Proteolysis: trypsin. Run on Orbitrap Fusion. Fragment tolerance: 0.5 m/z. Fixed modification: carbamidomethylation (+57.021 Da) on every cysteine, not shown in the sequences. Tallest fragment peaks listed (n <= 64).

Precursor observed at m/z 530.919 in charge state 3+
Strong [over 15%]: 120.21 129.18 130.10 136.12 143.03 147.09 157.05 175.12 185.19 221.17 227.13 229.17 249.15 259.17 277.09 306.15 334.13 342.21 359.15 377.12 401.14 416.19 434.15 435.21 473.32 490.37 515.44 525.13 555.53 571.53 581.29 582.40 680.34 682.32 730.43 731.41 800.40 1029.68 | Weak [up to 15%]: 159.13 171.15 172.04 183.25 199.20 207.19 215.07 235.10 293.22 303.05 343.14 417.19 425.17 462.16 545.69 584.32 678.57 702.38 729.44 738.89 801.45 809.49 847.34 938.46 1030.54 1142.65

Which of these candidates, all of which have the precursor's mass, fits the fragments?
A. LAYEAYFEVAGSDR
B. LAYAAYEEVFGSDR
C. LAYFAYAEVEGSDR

B = LAYAAYEEVFGSDR. Match counts for b and y ions: 6 for A, 10 for B and 7 for C.

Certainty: firm
Annotation:
| m/z | ion |
|---|---|
| 175.12 | y1 +R |
| 377.12 | y3 +SD |
| 434.15 | y4 +G |
| 581.29 | y5 +F |
| 680.34 | y6 +V |
| 809.49 | y7 +E |
| 938.46 | y8 +E |
| 185.19 | b2 +LA |
| 490.37 | b5 +YAA |
| 359.15 | y3-H2O |
| 416.19 | y4-H2O |
| 401.14 | b4-H2O |
| 157.05 | a2 or y1-H2O |
| 525.13 | precursor-H2O+++ |
| 120.21 | imm(F) |
| 136.12 | imm(Y) |
| 435.21 | y4 iso1 |
| 582.40 | y5 iso1 |